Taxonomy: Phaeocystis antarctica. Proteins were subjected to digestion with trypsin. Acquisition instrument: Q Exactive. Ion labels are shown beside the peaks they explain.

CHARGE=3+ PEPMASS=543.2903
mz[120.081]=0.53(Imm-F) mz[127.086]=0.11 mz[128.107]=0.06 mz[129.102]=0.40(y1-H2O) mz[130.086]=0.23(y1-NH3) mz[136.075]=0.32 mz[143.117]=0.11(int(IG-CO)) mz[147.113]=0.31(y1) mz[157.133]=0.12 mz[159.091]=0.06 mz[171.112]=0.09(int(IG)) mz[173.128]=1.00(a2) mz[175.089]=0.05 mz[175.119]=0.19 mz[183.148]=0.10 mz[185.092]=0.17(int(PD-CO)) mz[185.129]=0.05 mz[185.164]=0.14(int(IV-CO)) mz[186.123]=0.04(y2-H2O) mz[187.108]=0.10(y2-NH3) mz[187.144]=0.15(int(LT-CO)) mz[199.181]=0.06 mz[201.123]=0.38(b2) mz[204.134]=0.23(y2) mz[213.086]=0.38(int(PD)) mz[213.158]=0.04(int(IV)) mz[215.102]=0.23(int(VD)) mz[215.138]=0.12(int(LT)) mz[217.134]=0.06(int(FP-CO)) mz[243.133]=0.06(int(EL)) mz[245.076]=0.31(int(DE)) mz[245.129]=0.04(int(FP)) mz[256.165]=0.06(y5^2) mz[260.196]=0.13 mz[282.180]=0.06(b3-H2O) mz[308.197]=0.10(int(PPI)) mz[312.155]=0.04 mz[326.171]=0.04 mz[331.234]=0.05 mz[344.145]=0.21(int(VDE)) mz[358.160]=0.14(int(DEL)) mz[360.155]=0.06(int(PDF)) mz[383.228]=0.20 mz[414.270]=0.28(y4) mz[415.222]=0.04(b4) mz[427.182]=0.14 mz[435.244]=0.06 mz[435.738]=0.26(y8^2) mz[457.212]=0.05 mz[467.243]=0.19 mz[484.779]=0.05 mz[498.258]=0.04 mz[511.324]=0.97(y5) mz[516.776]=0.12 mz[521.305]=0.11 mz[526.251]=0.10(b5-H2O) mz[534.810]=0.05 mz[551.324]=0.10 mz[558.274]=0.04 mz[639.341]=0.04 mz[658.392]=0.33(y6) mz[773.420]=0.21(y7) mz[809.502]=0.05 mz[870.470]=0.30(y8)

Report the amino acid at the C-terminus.
It is lysine (K).

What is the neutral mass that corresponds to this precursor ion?
Neutral mass = 3 × (m/z − 1.00728) = 1626.849 Da.

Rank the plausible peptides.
{"SIVDELTPDFPPIGK": 0.99}

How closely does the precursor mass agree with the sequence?
The expected m/z is 543.2908, making the error -0.9 ppm.

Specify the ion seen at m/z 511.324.
It is y5 at m/z 511.324: the last 5 residues (PPIGK), charge 1+.

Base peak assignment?
mz=173.128; ion=a2; description=the first 2 residues (SI), charge 1+, minus CO

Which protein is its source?
Guanine nucleotide-binding protein subunit beta-like protein (PANT1444_LOCUS20531, A0A7S0I4M9), residues 282 to 296.